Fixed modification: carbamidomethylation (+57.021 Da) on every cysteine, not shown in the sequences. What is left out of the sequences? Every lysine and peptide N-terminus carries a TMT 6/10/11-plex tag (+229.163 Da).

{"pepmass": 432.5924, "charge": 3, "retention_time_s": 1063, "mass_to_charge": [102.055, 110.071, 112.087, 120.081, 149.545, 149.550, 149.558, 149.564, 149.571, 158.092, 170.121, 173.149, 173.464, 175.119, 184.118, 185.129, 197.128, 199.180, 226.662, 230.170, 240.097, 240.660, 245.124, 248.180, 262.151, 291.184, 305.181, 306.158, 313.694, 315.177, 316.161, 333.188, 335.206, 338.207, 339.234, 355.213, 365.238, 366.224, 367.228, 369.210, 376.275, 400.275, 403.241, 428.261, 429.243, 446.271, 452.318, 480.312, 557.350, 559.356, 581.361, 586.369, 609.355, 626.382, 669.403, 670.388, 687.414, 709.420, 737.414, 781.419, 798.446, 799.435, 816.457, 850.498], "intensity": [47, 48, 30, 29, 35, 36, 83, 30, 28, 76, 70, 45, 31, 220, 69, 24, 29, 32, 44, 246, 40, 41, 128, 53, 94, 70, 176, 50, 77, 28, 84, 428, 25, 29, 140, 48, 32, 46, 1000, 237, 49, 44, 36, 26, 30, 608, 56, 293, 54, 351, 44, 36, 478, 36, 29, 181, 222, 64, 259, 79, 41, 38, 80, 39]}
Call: HIEQLLASR (99%)
Molecular formula: C54[13C]4H99N16[15N]O16
Monoisotopic mass: 1294.7560 Da
Cleavages seen: 8 of 8
Precursor neutral mass: 1294.755 Da
Annotated peaks: y1 (175.119); y2 (262.151); y3 (333.188); y4 (446.271); y5 (559.356); y6 (687.414); y7 (816.457); b1 (367.228); b1^2 (184.118); b2 (480.312); b2^2 (240.660); b3 (609.355); b3^2 (305.181); b4 (737.414); b4^2 (369.210); b5 (850.498); y1-NH3 (158.092); y2-NH3 (245.124); y3-H2O (315.177); y3-NH3 (316.161); y4-H2O (428.261); y4-NH3 (429.243); y6-H2O (669.403); y6-NH3 (670.388); y6-H2O^2 (335.206); y7-H2O (798.446); y7-NH3 (799.435); a1 (339.234); a2 (452.318); a3 (581.361); a4 (709.420); int. LA (185.129); Imm-E (102.055); Imm-H (110.071); Imm-R-NH3 (112.087); cleaved tag (230.170)

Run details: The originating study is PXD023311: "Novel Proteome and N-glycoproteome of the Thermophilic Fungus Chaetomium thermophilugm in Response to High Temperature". Source organism: Thermochaetoides thermophila. Recorded for this sample: strain: CGMCC 3.17990; material: mycelium; medium: CCM medium; time: 3 days growth; temperature: 30, 50 and 55 °C mixed in one TMT set; fraction: 15. The proteins underwent trypsin digestion. Peptides were fragmented with HCD and the spectra were recorded on Q Exactive Plus.